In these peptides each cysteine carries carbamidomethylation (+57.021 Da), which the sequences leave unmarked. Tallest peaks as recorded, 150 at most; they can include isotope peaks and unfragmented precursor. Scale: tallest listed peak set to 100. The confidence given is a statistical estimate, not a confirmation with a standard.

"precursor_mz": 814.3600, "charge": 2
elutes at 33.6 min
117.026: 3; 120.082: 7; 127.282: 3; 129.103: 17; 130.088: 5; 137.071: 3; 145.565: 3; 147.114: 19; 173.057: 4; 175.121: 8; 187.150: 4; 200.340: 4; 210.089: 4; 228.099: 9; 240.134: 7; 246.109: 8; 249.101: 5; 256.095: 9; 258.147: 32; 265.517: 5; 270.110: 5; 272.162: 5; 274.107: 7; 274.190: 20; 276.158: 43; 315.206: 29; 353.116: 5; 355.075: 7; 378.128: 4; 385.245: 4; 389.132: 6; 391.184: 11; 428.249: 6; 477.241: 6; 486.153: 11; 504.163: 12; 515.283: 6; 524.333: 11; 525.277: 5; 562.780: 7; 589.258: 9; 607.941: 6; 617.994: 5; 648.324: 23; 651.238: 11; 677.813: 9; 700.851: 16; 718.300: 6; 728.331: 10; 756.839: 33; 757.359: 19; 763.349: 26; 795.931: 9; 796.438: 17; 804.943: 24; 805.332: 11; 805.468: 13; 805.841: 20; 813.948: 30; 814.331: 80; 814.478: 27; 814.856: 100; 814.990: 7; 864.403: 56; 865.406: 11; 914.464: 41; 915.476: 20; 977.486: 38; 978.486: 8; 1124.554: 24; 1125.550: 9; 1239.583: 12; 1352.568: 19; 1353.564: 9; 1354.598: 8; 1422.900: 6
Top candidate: DGTDDFLTDKEDEK (prob. 0.99)
Mods: none; Chemical formula: C67H102N16O31; Calculated mass: 1626.6897 Da; Bond coverage: 12 of 13; Neutral mass: 1626.705 Da; Order taken from the database: K10-E11
What each peak is: y1 147.114; y2 276.158; y3 391.184; y5 648.324; y6 763.349; y7 864.403; y8 977.486; y9 1124.554; y9^2 562.780; y10 1239.583; y11 1354.598; y11^2 677.813; y12^2 728.331; y13^2 756.839; b2 173.057; b3 274.107; b4 389.132; b5 504.163; b6 651.238; b12 1352.568; y1-H2O 129.103; y1-NH3 130.088; y2-H2O 258.147; b3-H2O 256.095; b5-H2O 486.153; a3 246.109; precursor-NH3^2 805.841; int DFLT 477.241; immonium F 120.082; y7 isotope 865.406; y8 isotope 978.486; y9 isotope 1125.550; b12 isotope 1353.564

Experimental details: Organism(s): Homo sapiens. These are HCD spectra.